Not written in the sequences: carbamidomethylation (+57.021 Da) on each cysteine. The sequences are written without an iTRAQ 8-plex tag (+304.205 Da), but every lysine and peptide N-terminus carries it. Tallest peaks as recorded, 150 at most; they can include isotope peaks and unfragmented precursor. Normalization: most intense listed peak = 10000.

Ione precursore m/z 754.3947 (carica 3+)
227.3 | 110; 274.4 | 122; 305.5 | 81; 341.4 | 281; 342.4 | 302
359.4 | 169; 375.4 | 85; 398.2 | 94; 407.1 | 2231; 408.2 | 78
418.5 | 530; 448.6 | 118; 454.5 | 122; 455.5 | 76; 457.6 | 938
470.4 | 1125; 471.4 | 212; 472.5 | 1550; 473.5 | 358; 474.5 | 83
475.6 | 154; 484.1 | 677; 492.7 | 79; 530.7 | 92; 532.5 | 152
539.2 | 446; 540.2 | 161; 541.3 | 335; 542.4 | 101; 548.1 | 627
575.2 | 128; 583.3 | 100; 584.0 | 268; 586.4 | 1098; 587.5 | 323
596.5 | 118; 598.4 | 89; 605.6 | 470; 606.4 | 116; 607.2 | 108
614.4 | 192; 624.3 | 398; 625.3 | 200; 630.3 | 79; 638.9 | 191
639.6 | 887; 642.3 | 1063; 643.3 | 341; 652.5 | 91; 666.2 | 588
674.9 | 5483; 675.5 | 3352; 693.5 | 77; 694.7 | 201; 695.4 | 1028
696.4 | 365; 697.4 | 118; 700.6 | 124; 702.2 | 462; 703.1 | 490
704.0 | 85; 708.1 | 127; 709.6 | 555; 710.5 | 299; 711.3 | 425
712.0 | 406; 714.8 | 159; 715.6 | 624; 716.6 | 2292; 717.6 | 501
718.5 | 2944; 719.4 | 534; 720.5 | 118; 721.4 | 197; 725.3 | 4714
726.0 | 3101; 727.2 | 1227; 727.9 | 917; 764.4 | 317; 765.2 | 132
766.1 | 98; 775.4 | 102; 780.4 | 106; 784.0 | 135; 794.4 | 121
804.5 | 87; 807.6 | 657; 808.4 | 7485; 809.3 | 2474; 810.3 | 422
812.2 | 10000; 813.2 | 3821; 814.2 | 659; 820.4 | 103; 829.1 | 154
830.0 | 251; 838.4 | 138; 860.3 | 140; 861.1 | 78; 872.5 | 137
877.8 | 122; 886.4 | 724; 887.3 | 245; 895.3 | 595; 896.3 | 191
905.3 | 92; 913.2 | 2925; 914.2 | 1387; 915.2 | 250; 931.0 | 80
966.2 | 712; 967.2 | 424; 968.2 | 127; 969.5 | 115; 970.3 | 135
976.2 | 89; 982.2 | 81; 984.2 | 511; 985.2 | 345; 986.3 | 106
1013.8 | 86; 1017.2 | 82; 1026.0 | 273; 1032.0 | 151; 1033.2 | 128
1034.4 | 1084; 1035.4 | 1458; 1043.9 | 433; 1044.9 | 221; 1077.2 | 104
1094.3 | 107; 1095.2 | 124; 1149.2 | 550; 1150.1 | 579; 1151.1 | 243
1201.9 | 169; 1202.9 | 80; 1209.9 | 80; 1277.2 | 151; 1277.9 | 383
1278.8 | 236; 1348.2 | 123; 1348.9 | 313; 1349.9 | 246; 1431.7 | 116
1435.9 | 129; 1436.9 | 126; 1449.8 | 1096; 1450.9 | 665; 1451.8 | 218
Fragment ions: y4 (472.5), y5 (586.4), y7 (812.2), y7 2+ (407.1), y8 (913.2), y8 2+ (457.6), y13 2+ (727.2), b4 (695.4), b5 (808.4), b7 (1034.4), b9 2+ (639.6), b10 2+ (674.9), b11 (1449.8), b11 2+ (725.3), y13-H2O 2+ (718.5), b11-H2O 2+ (716.6), b17-H2O 2+ or b17-NH3 2+ (1035.4), y4 isotope (473.5), y5 isotope (587.5), b4 isotope (696.4), b5 isotope (809.3), y7 isotope (813.2), y8 isotope (914.2), b11 isotope (1450.9)
Top candidate: LGGYLPEDQATPENPTVR
Assignment confidence: 0.99
PTMs: only the fixed ones
Chemical formula: C92[13C]7H157N26[15N]O33
Calculated monoisotopic mass: 2260.1642 Da
Error: -0.9 ppm
Observed mass: 2260.162 Da
Residues whose order the peaks leave open: L1-Y4, P6-E7, D8-Q9, P12-E13, P15-R18

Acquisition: Biological source: Rattus rattus. Experimental condition: material: INS-1E insulinoma cells; strain: INS-1E. The peptides come from proteins digested with trypsin. Instrument used: LTQ Orbitrap Velos. Fragmentation used: CID. Fragment m/z values are accurate only to about 0.5.